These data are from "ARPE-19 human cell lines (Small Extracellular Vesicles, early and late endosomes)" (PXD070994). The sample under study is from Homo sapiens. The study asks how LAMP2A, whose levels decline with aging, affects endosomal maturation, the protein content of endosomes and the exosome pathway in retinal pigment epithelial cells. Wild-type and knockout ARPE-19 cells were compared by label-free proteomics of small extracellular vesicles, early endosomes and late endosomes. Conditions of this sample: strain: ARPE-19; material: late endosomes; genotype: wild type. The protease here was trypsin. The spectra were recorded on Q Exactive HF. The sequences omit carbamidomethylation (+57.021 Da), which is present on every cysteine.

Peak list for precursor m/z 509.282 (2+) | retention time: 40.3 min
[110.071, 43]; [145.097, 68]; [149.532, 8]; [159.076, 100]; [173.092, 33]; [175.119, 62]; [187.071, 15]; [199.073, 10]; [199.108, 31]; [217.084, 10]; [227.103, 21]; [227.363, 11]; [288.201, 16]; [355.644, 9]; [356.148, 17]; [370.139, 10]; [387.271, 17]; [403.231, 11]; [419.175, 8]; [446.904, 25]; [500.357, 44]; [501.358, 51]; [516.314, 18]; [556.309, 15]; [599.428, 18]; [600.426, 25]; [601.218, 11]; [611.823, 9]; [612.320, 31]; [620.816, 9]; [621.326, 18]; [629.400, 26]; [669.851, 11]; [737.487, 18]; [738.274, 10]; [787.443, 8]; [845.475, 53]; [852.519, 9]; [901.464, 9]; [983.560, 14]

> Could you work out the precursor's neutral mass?
The neutral mass is 1016.549 Da, from (m/z − 1.00728) × 2.

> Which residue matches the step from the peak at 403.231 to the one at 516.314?
A residue mass of 113.084, that of leucine or isoleucine (L/I), matches the observed gap of 113.083.

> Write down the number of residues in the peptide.
A total of 9 residues.

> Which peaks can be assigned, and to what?
m/z 175.12: y1
m/z 403.23: y3
m/z 516.31: y4
m/z 629.40: y5
m/z 845.48: y7
m/z 173.09: b2
m/z 145.10: a2

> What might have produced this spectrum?
TASELLLDR (confident, 99%)

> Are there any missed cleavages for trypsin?
No missed sites.

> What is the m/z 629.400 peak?
mz=629.400; ion=y5; description=the last 5 residues (LLLDR), charge 1+

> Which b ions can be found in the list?
b2.

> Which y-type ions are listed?
y1, y3, y4, y5 and y7.